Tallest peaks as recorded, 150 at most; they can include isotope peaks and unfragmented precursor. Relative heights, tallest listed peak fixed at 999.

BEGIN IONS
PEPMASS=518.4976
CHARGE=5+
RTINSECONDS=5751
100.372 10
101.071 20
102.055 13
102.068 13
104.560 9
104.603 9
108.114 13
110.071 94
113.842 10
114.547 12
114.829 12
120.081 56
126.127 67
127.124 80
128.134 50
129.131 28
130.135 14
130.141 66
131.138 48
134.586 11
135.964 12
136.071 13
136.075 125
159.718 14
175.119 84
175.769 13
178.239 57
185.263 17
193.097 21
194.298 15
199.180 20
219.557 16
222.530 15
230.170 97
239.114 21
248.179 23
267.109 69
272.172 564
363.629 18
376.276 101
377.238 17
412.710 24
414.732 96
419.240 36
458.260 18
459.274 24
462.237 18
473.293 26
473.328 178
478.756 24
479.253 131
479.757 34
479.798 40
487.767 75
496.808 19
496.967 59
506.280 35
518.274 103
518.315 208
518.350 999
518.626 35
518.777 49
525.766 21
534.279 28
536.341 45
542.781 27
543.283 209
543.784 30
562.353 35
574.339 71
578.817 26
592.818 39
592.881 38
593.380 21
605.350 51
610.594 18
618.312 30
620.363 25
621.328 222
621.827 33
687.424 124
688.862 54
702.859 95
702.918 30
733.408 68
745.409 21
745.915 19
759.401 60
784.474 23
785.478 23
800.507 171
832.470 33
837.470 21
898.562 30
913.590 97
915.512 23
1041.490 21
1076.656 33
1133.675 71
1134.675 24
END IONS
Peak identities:
ion	m/z
y1 +R	175.119
y2 +P	272.172
y6(2+)	479.798
y7(2+) +L	536.341
y8(2+) +L	592.881
y10(2+) +GY	702.918
b2 +HE	267.109
b5(2+) +FGK(tmt)	414.732
b6(2+) +E	479.253
b7(2+) +Q	543.283
b8(2+) +V	592.818
b9(2+) +G	621.328
b10(2+) +Y	702.859
b11(2+) +L	759.401
b7-H2O(2+)	534.279
a2	239.114
K(tmt)D internal	473.293
FGK(tmt) internal	562.353
TK(tmt)D internal	574.339
LTK(tmt)D internal	687.424
Imm-Q	101.071
Imm-E	102.055
Imm-H	110.071
Imm-F	120.081
Imm-Y	136.075
whole tag	230.170
reporter ion	126.127
reporter ion	127.124
reporter ion	128.134
reporter ion	129.131
reporter ion	130.135
reporter ion	130.141
reporter ion	131.138
b6(2+) isotope	479.757
b7(2+) isotope	543.784
y8(2+) isotope	593.380
b9(2+) isotope	621.827
Top hit: HEFGK(tmt)EQVGYLLLTK(tmt)DPR, 0.99
Error: -0.5 ppm | Matched intensity: 47% | Bond coverage: 11 of 17 | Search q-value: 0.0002 | Precursor neutral mass: 2587.452 Da

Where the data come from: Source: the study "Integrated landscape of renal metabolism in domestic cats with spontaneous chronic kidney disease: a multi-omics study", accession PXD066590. This one is from Felis catus. The protease used was trypsin. Data acquired on Orbitrap Fusion Lumos.